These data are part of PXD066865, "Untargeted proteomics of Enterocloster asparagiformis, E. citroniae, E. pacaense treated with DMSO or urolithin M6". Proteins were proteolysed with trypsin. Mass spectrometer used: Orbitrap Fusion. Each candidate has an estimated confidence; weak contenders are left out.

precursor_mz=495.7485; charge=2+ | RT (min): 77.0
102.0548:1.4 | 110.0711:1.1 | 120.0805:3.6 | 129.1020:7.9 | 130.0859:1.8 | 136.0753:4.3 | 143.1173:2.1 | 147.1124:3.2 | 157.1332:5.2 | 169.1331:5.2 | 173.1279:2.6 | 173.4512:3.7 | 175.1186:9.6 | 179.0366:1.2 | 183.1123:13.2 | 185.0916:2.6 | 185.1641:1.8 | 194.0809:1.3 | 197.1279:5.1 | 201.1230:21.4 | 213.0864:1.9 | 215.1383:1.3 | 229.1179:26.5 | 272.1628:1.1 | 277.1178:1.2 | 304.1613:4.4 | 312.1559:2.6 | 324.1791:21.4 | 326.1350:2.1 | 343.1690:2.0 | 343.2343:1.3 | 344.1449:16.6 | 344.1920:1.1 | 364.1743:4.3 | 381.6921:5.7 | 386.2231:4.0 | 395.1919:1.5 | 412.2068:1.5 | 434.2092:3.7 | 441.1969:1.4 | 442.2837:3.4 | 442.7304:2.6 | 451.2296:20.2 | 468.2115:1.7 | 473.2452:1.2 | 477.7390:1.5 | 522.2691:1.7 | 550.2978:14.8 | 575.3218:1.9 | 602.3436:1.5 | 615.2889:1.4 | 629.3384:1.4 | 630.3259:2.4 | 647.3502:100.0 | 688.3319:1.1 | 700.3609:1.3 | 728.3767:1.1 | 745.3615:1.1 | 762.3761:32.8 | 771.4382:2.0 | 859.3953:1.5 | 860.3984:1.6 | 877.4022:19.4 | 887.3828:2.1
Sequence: LDDPVFER
Estimated confidence: high, 99%
Modified residues: none
Elemental formula: C44H67N11O15
Precursor error: +0.6 ppm
Share of listed intensity explained: 77%
Source protein: L-fucose/L-arabinose isomerase family protein (WMQ36_01985, A0ABV1D023)
Species: Enterocloster hominis
Residues the ladder does not order: none
Peak identities: 175.1186 is y1; 304.1613 is y2; 451.2296 is y3; 550.2978 is y4; 647.3502 is y5; 324.1791 is y5^2; 762.3761 is y6; 381.6921 is y6^2; 877.4022 is y7; 229.1179 is b2; 344.1449 is b3; 441.1969 is b4; 629.3384 is y5-H2O; 630.3259 is y5-NH3; 859.3953 is y7-H2O; 326.1350 is b3-H2O; 201.1230 is a2; 169.1331 is int PV-CO; 185.0916 is int DP-CO; 197.1279 is int PV; 213.0864 is int DP; 277.1178 is int FE; 312.1559 is int DPV; 102.0548 is imm E; 120.0805 is imm F; 860.3984 is y7-H2O M+1